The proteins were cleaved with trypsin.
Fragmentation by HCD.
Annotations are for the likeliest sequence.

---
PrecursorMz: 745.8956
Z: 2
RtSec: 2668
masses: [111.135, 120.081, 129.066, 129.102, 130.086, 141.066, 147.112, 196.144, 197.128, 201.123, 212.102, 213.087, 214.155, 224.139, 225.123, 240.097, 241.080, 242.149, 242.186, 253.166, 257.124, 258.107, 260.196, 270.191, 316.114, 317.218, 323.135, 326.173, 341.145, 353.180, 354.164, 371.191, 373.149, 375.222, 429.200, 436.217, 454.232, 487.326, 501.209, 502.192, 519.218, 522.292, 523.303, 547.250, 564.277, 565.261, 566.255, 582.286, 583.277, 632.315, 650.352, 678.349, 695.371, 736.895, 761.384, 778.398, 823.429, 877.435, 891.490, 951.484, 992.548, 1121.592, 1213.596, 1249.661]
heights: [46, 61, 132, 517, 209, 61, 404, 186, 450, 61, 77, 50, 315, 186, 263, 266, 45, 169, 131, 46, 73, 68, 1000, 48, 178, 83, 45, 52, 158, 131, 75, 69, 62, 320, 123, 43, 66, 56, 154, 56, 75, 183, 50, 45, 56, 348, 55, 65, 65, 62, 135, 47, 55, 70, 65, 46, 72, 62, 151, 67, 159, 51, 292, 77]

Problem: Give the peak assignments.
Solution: 120.081 = Imm-F; 129.102 = y1-H2O; 130.086 = y1-NH3; 147.112 = y1; 214.155 = a2; 224.139 = b2-H2O; 225.123 = b2-NH3; 240.097 = int(EQ-H2O); 242.149 = b2; 242.186 = y2-H2O; 257.124 = int(QQ); 258.107 = int(EQ); 260.196 = y2; 353.180 = b3-H2O; 354.164 = b3-NH3; 371.191 = b3; 375.222 = y3; 519.218 = int(QQFN[Deamidated]); 522.292 = y4; 582.286 = b5-H2O; 583.277 = b5-NH3; 650.352 = y5; 695.371 = b6-H2O; 736.895 = parent-H2O++; 761.384 = y6-NH3; 778.398 = y6; 823.429 = b7-H2O; 891.490 = y7; 951.484 = b8-H2O; 992.548 = y8; 1213.596 = b10-H2O

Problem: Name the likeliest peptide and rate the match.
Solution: QLEQTLQQFN[Deamidated]IK [high]

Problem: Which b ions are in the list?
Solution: b2 and b3.

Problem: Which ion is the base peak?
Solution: The ion observed at m/z 260.196 is y2. It represents the last 2 residues (IK), charge 1+.

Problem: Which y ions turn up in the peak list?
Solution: y1, y2, y3, y4, y5, y6, y7 and y8.

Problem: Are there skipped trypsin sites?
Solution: None present.